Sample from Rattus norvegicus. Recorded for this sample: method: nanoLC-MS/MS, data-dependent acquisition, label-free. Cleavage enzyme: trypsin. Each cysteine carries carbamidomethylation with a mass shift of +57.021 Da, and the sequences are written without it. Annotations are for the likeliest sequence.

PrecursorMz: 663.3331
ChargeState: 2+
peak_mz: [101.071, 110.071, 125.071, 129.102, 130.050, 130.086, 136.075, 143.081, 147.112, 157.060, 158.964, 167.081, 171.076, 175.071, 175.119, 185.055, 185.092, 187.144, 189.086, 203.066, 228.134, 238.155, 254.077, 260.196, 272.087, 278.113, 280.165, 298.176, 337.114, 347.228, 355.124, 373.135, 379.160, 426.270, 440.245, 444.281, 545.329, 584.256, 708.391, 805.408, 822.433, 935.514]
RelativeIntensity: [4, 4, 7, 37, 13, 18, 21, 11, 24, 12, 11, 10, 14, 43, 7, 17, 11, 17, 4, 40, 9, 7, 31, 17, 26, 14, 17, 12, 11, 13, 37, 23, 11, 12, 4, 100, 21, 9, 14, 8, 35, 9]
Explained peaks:
147.112,y1 +K
260.196,y2 +L
347.228,y3 +S
444.281,y4 +P
545.329,y5 +T
708.391,y6 +Y
822.433,y7 +N
935.514,y8 +I
203.066,b2 +DS
129.102,y1-H2O
130.086,y1-NH3
426.270,y4-H2O
805.408,y7-NH3
185.055,b2-H2O
272.087,b3-H2O
373.135,b4-H2O
175.071,a2
167.081,internal PS-H2O
171.076,internal ST-H2O
185.092,internal PS
189.086,internal ST
228.134,internal IN
278.113,internal NY
280.165,internal PSL-H2O
298.176,internal PSL
379.160,internal NYT
136.075,immonium Y
Best candidate: DSSTINYTPSLK
Confidence: high
PTMs: none; Chemical formula: C57H92N14O22; Calculated mass: 1324.6511 Da; Precursor mass error: +0.4 ppm; Explained intensity: 76%; Cleavages seen: 9 of 11; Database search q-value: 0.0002; Measured neutral mass: 1324.652 Da